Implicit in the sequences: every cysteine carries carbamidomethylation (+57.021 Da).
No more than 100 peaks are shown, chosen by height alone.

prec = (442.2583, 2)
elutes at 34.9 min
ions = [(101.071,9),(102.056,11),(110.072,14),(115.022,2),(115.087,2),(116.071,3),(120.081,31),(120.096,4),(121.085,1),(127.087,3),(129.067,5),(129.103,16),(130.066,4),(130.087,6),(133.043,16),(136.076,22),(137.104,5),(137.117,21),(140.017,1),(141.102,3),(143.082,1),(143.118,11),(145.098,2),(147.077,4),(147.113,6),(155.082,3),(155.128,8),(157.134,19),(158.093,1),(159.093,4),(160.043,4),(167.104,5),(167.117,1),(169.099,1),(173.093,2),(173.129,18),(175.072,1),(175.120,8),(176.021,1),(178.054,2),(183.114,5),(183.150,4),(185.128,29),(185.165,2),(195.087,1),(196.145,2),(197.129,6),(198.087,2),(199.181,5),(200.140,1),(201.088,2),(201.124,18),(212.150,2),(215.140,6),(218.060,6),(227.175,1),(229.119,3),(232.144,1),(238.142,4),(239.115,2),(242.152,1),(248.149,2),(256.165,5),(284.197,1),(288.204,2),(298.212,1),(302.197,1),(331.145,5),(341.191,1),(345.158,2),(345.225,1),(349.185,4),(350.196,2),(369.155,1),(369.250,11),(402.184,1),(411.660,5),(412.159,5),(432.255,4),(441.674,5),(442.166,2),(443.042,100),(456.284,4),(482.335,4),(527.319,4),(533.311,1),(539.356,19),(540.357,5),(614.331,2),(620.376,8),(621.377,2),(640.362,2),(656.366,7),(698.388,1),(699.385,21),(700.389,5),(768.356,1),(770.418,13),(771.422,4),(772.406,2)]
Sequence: LACGIIAR(+10) - 99%
Chemical formula: C31[13C]6H68N8[15N]4O10S; Backbone bonds with an ion: 7 of 7; From protein: Copper chaperone for superoxide dismutase (CCS, O14618); Residues: 225-232; Measured neutral mass: 882.502 Da
Fragment matches: 133.043 is imm C(cam), 157.134 is a2, 167.117 is b2-H2O, 185.128 is b2, 256.165 is y2, 284.197 is internal GII, 298.212 is internal IIA, 331.145 is internal CGI, 345.158 is b3, 350.196 is y6^2, 369.250 is y3, 402.184 is b4, 482.335 is y4, 539.356 is y5, 540.357 is y5 13C, 699.385 is b7, 700.389 is b7 13C, 770.418 is y7, 771.422 is y7 13C

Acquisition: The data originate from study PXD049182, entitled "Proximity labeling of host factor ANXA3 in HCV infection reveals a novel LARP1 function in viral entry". Experimental condition: organism: Homo sapiens; hepatitis C virus; strain: Huh7.5; material: cell lysate streptavidin pull-down; extract: biotinylated proteins, streptavidin enrichment, in-gel trypsin digest. The proteins underwent trypsin digestion. The fragmentation method was HCD, and the measurements were made on Q Exactive.